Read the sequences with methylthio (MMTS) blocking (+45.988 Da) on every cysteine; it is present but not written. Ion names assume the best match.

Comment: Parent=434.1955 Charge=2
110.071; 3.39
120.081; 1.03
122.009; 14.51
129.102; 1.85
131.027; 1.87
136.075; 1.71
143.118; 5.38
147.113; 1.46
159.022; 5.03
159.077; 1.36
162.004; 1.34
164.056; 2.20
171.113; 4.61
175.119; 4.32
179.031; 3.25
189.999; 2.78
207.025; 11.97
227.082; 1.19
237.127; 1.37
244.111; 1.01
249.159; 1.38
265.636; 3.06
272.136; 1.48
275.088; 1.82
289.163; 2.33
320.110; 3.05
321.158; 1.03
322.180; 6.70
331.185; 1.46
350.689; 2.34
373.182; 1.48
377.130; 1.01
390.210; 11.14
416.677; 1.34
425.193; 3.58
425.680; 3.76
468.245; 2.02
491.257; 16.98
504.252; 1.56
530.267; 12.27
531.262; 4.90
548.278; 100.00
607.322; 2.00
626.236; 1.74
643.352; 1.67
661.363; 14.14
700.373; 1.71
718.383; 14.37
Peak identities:
y1 +R	175.119
y2 +N	289.163
y3 +T	390.210
y4 +T	491.257
y5 +G	548.278
y6 +L	661.363
y6++	331.185
y7 +G	718.383
b2 +CG	207.025
b3 +L	320.110
b4 +G	377.130
y2-NH3	272.136
y3-NH3	373.182
y4-H2O++	237.127
y5-H2O	530.267
y5-H2O++	265.636
y6-H2O	643.352
y6-H2O++	322.180
y7-H2O	700.373
y7-H2O++	350.689
a1	122.009
a2	179.031
precursor-H2O++	425.193
precursor-NH3++	425.680
int GL-CO	143.118
int GT	159.077
int GL	171.113
Candidates, best first:
1. CGLGTTNR, 99%
Formula: C32H58N12O12S2
Theoretical neutral mass: 866.3739 Da
Explained intensity: 85%
Cleavages seen: 7 of 7
Protein: Polymeric immunoglobulin receptor (Pigr, P15083)
Residues the ladder does not order: none

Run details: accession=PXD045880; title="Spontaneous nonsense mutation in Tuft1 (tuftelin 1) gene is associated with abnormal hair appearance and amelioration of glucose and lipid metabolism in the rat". The sample originates from Rattus norvegicus. Recorded for this sample: strain: BXH6 recombinant inbred; material: liver; genotype: wild type. Proteins were subjected to digestion with trypsin. Run on Orbitrap Exploris 480, fragmented with HCD.